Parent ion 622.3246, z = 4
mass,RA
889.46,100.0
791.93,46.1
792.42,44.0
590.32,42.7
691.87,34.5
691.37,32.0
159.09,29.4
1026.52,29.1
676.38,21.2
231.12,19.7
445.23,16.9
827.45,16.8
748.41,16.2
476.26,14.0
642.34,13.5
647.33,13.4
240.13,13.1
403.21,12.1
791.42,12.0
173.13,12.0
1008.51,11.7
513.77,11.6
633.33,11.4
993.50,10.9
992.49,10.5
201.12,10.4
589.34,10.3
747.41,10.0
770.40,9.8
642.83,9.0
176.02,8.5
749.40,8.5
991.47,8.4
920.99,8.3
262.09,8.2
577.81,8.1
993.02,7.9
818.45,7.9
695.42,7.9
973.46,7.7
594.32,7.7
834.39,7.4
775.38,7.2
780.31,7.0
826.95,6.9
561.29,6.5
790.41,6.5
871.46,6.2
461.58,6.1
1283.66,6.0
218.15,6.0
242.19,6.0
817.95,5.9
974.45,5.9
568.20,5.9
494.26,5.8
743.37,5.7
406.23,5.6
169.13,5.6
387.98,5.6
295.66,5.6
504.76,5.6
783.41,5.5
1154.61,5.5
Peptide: IKNM(ox)GSWASLVQ(deam)KHPTTPSSTAK
Est. probability: 0.99
Mods: oxidation on M4 and deamidation on Q12; Formula: C108H176N30O35S; Theoretical neutral mass: 2485.2635 Da; Error: +2.3 ppm; Explained intensity: 68%; Cleavages seen: 15 of 22; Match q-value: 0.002; Protein's organism: Homo sapiens; Measured neutral mass: 2485.269 Da; Stretches of unproven order: I1-K2, N3-S6, P18-S19, S20-T21, A22-K23
Fragment ions: y2 at 218.15, y4 at 406.23, y6 at 590.32, y6^2 at 295.66, y7 at 691.37, y8 at 792.42, y9 at 889.46, y9^2 at 445.23, y10 at 1026.52, y10^2 at 513.77, y11 at 1154.61, y11^2 at 577.81, y12 at 1283.66, y12^2 at 642.34, y13^2 at 691.87, y13^3 at 461.58, y14^2 at 748.41, y15^2 at 791.93, y16^2 at 827.45, b2 at 242.19, b6 at 647.33, b9 at 991.47, y2-17 at 201.12, y8-17 at 775.38, y9-18 at 871.46, y10-18 at 1008.51, y10-18^2 at 504.76, y12-18^2 at 633.33, y15-17^2 at 783.41, y16-18^2 at 818.45, b9-18 at 973.46, b9-17 at 974.45, b14-18^2 at 790.41, internal NM(ox) at 262.09, imm(W) at 159.09

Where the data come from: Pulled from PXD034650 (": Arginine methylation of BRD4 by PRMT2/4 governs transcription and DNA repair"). The material is from Homo sapiens. Myc-BRD4 immunoprecipitated from transfected HEK293T, SDS-PAGE band excised, in-gel trypsin digestion; nanoLC C18 (50 cm) 180 min gradient on Orbitrap Fusion Lumos, DDA with alternating HCD/ETD. Proteolysis was carried out with trypsin. The fragmentation method was HCD, and the measurements were made on Orbitrap Fusion Lumos.